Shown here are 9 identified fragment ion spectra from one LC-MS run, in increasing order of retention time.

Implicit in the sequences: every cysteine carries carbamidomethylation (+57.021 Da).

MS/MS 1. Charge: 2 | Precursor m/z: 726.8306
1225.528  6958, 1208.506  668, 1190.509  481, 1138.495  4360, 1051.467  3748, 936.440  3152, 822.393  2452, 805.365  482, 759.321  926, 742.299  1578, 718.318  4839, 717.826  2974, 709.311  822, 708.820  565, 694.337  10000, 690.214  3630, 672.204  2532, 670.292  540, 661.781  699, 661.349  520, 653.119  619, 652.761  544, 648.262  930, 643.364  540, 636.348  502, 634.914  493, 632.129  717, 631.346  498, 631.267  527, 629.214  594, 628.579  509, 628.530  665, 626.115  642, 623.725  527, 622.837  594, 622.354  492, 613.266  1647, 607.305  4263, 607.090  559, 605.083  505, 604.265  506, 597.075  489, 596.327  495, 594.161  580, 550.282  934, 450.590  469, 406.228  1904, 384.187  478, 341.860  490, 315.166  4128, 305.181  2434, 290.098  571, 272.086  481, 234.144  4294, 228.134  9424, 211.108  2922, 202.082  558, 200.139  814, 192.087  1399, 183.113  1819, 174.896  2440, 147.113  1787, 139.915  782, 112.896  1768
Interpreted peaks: 147.113 y_1, 234.144 y_2, 305.181 y_3, 406.228 y_4, 550.282 y_6, 607.305 y_7, 694.337 y_8, 822.393 y_9, 936.440 y_10, 1051.467 y_11, 1138.495 y_12, 1225.528 y_13, 613.266 y_13 2+, 670.292 y_14 2+, 228.134 b_2, 315.166 b_3, 631.267 b_6, 759.321 b_7, 805.365 y_9-NH3, 1208.506 y_13-NH3, 604.265 y_13-H2O 2+, 661.781 y_14-NH3 2+, 211.108 b_2-NH3, 384.187 b_4-H2O, 742.299 b_7-NH3, 200.139 a_2, 717.826 prec-H2O 2+, 718.318 prec-NH3 2+, 202.082 NS internal, 272.086 SSD-H2O internal, 290.098 SSD internal
Peptide: LNSSDNQSGGSTASK
P(correct): 99%
Backbone bonds with an ion: 13 of 14; Observed mass: 1451.647 Da; Residues the ladder does not order: G10-S11

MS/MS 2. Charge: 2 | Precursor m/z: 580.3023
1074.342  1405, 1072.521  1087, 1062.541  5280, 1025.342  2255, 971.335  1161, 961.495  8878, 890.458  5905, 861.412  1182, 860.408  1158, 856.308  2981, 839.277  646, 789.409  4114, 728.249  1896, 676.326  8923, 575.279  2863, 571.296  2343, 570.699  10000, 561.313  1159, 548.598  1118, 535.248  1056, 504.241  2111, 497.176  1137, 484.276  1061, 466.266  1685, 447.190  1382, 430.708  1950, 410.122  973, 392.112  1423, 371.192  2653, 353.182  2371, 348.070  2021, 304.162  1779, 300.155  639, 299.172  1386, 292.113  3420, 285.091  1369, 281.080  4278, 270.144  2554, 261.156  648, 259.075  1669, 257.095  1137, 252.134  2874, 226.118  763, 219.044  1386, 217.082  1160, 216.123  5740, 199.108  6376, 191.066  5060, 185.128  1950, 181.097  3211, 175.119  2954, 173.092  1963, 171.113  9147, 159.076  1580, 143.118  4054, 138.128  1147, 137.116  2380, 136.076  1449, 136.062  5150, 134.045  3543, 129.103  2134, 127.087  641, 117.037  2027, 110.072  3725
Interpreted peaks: 175.119 y_1, 304.162 y_2, 504.241 y_4, 575.279 y_5, 676.326 y_6, 789.409 y_7, 890.458 y_8, 961.495 y_9, 1062.541 y_10, 199.108 b_2, 270.144 b_3, 371.192 b_4, 484.276 b_5, 181.097 b_2-H2O, 252.134 b_3-H2O, 353.182 b_4-H2O, 466.266 b_5-H2O, 171.113 a_2, 571.296 prec-H2O 2+, 173.092 TA internal
Peptide: PTATLTAAEER
P(correct): 99%
Backbone bonds with an ion: 9 of 10; Observed mass: 1158.590 Da; Residues the ladder does not order: A8-E9

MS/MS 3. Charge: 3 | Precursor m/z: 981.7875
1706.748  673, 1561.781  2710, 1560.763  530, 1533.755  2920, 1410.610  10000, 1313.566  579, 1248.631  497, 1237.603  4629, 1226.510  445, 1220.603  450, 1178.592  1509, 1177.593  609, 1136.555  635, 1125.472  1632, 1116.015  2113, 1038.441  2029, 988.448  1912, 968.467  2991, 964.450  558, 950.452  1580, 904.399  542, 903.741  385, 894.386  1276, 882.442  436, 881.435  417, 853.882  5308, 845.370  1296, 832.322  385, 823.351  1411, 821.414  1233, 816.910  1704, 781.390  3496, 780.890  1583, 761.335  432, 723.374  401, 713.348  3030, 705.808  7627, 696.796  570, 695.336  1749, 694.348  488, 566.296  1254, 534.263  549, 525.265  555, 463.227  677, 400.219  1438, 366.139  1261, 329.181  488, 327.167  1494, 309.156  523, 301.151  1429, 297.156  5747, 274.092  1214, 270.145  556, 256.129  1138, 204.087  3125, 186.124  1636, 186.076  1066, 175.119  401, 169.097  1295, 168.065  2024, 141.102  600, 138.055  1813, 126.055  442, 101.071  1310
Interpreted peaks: 175.119 y_1, 463.227 y_5, 534.263 y_6, 823.351 y_9, 894.386 y_10, 1038.441 y_12, 1125.472 y_13, 1226.510 y_14, 1313.566 y_15, 1410.610 y_16, 705.808 y_16 2+, 1706.748 y_19, 853.882 y_19 2+, 904.399 y_20 2+, 988.448 y_22 2+, 1116.015 y_25 2+, 169.097 b_2, 256.129 b_3, 327.167 b_4, 713.348 b_8, 881.435 b_10, 968.467 b_11, 1136.555 b_13, 1237.603 b_14, 1533.755 b_17, 696.796 y_16-H2O 2+, 845.370 y_19-NH3 2+, 309.156 b_4-H2O, 695.336 b_8-H2O, 950.452 b_11-H2O, 141.102 a_2, 270.145 TPA internal, 297.156 PAQ internal, 525.265 PASPAT internal, 566.296 PATPAQ internal, 101.071 imm(Q), 882.442 b_10 13C
Peptide: PASAPSTTPASPATPAQPSTSGSASSDAGSGSR
P(correct): 99%
Backbone bonds with an ion: 18 of 32; Observed mass: 2942.341 Da; Residues the ladder does not order: P1-A2, P5-T8, P9-A10, P12-A13, P15-Q17, G22-S23, S25-D27, G29-S32

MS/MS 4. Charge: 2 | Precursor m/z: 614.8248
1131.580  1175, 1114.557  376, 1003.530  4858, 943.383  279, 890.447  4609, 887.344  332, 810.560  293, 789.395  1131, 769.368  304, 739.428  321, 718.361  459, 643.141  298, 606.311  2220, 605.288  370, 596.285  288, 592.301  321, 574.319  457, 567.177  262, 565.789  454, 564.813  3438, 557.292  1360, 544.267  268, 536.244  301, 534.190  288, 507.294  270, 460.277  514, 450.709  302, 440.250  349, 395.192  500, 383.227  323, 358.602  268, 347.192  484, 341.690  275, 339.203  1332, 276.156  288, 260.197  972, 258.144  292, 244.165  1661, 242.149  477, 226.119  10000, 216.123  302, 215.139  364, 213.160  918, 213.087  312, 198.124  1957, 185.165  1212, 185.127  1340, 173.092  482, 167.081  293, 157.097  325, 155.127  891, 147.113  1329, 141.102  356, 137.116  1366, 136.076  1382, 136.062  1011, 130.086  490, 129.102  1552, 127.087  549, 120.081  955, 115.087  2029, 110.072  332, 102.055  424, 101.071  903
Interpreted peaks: 147.113 y_1, 276.156 y_2, 347.192 y_3, 460.277 y_4, 718.361 y_6, 789.395 y_7, 890.447 y_8, 1003.530 y_9, 1131.580 y_10, 226.119 b_2, 339.203 b_3, 440.250 b_4, 769.368 b_7, 129.102 y_1-H2O, 130.086 y_1-NH3, 258.144 y_2-H2O, 1114.557 y_10-NH3, 557.292 y_10-H2O 2+, 198.124 a_2, 606.311 prec-NH3 2+, 173.092 TA internal, 185.127 LA internal, 215.139 IT internal, 242.149 QI internal, 101.071 imm(Q), 102.055 imm(E)
Peptide: PQITAEELAEK
P(correct): 99%
Backbone bonds with an ion: 9 of 10; Observed mass: 1227.635 Da; Residues the ladder does not order: none

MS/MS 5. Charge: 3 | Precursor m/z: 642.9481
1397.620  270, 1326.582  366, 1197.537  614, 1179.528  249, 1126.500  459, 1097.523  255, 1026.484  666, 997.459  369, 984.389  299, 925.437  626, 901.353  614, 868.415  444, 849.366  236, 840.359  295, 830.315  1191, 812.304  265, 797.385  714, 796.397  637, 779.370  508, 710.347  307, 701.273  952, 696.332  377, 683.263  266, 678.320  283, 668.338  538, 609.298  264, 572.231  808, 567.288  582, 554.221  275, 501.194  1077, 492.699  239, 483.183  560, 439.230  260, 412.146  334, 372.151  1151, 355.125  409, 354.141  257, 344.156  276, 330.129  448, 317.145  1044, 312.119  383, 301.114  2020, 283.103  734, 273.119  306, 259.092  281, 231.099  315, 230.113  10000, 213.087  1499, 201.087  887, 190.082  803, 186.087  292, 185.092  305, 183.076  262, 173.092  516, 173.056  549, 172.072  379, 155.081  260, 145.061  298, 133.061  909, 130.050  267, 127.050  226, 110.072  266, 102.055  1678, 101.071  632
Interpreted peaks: 133.061 y_1, 230.113 y_2, 317.145 y_3, 567.288 y_5, 668.338 y_6, 796.397 y_7, 925.437 y_8, 1026.484 y_9, 1097.523 y_10, 173.056 b_2, 301.114 b_3, 372.151 b_4, 501.194 b_5, 572.231 b_6, 701.273 b_7, 830.315 b_8, 901.353 b_9, 849.366 b_16 2+, 213.087 y_2-NH3, 779.370 y_7-NH3, 283.103 b_3-H2O, 354.141 b_4-H2O, 355.125 b_4-NH3, 483.183 b_5-H2O, 554.221 b_6-H2O, 683.263 b_7-H2O, 812.304 b_8-H2O, 984.389 b_10-H2O, 840.359 b_16-H2O 2+, 145.061 a_2, 273.119 a_3, 344.156 a_4, 155.081 AT-H2O internal, 173.092 AT internal, 183.076 AE-H2O internal, 185.092 SP internal, 186.087 GQ internal, 201.087 AE internal, 231.099 TE internal, 259.092 EE internal, 312.119 EAE-H2O internal, 330.129 EAE internal, 439.230 THIS internal, 101.071 imm(Q), 102.055 imm(E), 110.072 imm(H)
Peptide: N(deam)GQAEAEEATEQTHISPN
P(correct): 98%
Backbone bonds with an ion: 15 of 17; Observed mass: 1925.822 Da; Residues the ladder does not order: N1-G2, H14-I15

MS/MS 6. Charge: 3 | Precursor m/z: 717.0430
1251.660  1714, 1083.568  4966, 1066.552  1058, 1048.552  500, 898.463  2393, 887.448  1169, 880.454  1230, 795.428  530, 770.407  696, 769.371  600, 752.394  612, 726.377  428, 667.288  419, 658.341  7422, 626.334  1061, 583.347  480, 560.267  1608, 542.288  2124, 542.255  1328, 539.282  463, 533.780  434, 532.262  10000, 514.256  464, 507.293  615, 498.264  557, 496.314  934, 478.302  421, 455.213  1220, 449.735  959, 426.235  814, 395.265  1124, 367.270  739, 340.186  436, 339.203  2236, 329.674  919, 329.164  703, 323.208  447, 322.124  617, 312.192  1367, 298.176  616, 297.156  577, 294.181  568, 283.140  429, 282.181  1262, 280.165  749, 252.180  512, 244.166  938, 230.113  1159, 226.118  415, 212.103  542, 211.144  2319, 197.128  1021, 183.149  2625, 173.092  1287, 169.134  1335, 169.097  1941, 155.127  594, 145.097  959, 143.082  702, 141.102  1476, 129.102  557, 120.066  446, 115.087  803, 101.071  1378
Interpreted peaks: 120.066 y_1, 658.341 y_6, 329.674 y_6 2+, 887.448 y_8, 1083.568 y_10, 542.288 y_10 2+, 1251.660 y_12, 626.334 y_12 2+, 795.428 y_15 2+, 173.092 b_2, 560.267 b_6, 770.407 b_8, 898.463 b_9, 1066.552 b_11, 769.371 y_7-NH3, 533.780 y_10-NH3 2+, 542.255 b_6-H2O, 752.394 b_8-H2O, 880.454 b_9-H2O, 1048.552 b_11-H2O, 145.097 a_2, 141.102 PA-CO internal, 169.097 PA internal, 169.134 PV-CO internal, 183.149 PL-CO internal, 197.128 PV internal, 211.144 PL internal, 212.103 TQ-H2O internal, 226.118 QP internal, 230.113 TQ internal, 280.165 PVT-H2O internal, 297.156 QPA internal, 298.176 PVT internal, 323.208 PPK internal, 339.203 QPL internal, 426.235 PVTQ internal, 507.293 PLQPA internal, 539.282 PPKES internal, 101.071 imm(Q)
Peptide: TATGTQPLQPAPVTQPPKEST
P(correct): 90%
Backbone bonds with an ion: 8 of 20; Observed mass: 2148.107 Da; Residues the ladder does not order: T1-A2, T3-Q6, P7-L8, P10-A11, P12-V13, T14-Q15, P16-S20

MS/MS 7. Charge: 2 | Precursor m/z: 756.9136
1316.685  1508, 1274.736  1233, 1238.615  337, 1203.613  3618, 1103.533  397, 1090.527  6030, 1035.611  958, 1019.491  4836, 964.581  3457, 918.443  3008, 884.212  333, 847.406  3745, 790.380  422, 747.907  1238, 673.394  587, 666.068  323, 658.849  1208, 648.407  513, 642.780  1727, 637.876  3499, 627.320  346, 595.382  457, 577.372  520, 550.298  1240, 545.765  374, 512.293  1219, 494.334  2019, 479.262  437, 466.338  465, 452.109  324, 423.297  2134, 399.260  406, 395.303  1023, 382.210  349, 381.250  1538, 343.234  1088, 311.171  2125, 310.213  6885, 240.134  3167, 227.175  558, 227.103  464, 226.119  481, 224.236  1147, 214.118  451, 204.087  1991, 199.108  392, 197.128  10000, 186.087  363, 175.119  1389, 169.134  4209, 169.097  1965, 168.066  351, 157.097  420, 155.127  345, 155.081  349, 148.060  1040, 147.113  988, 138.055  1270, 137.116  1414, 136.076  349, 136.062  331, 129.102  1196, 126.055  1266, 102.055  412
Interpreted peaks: 175.119 y_1, 512.293 y_4, 627.320 y_5, 790.380 y_6, 847.406 y_7, 918.443 y_8, 1019.491 y_9, 1090.527 y_10, 545.765 y_10 2+, 1203.613 y_11, 1316.685 y_12, 658.849 y_12 2+, 197.128 b_2, 310.213 b_3, 423.297 b_4, 494.334 b_5, 595.382 b_6, 577.372 b_6-H2O, 648.407 b_7-H2O, 169.134 a_2, 395.303 a_4, 466.338 a_5, 747.907 prec-H2O 2+, 227.175 IL internal, 399.260 ILAT internal, 136.076 imm(Y)
Peptide: PVILATAGYDHTVR
P(correct): 99%
Backbone bonds with an ion: 10 of 13; Observed mass: 1511.813 Da; Residues the ladder does not order: P1-V2, H11-V13

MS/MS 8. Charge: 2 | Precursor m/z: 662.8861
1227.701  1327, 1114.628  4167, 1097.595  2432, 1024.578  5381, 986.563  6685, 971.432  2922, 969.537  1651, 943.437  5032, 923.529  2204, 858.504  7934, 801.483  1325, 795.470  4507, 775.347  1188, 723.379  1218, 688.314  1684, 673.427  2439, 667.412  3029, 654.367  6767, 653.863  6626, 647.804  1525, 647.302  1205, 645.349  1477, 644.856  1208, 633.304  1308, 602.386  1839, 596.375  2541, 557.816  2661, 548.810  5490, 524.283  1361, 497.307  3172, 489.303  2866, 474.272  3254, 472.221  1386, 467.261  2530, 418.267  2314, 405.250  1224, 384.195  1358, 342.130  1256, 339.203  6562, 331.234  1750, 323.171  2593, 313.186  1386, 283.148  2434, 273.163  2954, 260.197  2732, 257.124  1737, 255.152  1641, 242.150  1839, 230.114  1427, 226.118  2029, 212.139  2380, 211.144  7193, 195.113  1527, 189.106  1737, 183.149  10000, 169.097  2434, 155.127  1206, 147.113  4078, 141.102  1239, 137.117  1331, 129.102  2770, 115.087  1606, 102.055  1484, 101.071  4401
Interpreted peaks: 147.113 y_1, 260.197 y_2, 331.234 y_3, 418.267 y_4, 489.303 y_5, 602.386 y_6, 673.427 y_7, 801.483 y_8, 858.504 y_9, 986.563 y_10, 1114.628 y_11, 557.816 y_11 2+, 1227.701 y_12, 211.144 b_2, 339.203 b_3, 467.261 b_4, 524.283 b_5, 723.379 b_7, 129.102 y_1-H2O, 969.537 y_10-NH3, 1097.595 y_11-NH3, 548.810 y_11-H2O 2+, 183.149 a_2, 654.367 prec-NH3 2+, 230.114 ASA internal, 242.150 LQ internal, 257.124 QQ internal, 313.186 QAL internal, 101.071 imm(Q)
Peptide: PLQQGQALASALK
P(correct): 99%
Backbone bonds with an ion: 12 of 12; Observed mass: 1323.758 Da; Residues the ladder does not order: none

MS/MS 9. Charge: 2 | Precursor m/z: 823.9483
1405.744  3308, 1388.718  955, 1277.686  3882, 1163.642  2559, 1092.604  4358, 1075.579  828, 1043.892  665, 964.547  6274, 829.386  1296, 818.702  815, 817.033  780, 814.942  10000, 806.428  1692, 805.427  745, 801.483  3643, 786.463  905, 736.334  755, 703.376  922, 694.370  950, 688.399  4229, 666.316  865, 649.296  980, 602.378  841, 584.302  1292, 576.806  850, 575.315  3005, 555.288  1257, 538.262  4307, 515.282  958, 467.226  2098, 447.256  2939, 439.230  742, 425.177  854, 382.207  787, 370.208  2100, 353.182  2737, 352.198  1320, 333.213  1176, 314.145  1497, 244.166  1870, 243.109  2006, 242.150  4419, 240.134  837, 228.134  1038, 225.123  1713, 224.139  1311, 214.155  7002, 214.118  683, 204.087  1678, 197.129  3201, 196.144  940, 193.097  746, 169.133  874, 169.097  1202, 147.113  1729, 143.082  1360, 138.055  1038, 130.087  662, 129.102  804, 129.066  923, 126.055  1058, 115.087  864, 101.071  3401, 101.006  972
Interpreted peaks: 147.113 y_1, 333.213 y_3, 447.256 y_4, 575.315 y_5, 688.399 y_6, 801.483 y_7, 964.547 y_8, 1092.604 y_9, 1163.642 y_10, 1277.686 y_11, 1405.744 y_12, 703.376 y_12 2+, 242.150 b_2, 370.208 b_3, 555.288 b_5, 129.102 y_1-H2O, 130.087 y_1-NH3, 1075.579 y_9-NH3, 1388.718 y_12-NH3, 694.370 y_12-H2O 2+, 224.139 b_2-H2O, 225.123 b_2-NH3, 352.198 b_3-H2O, 353.182 b_3-NH3, 467.226 b_4-NH3, 538.262 b_5-NH3, 666.316 b_6-NH3, 829.386 b_7-NH3, 101.071 a_1, 214.155 a_2, 814.942 prec-H2O 2+, 243.109 QN internal, 314.145 QNA internal
Peptide: QIQNAQYLLQNSVK
P(correct): 99%
Backbone bonds with an ion: 11 of 13; Observed mass: 1645.882 Da; Residues the ladder does not order: Q1-I2, S12-V13

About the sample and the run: The biological source of the sample is Homo sapiens. The sample: material: cells; strain: 143B.TK- and its rho0 derivative (mixed); method: SILAC labelling, Q Exactive; silac mix: rho0 cells versus parental 143B.TK- cells. Precursors were fragmented using HCD.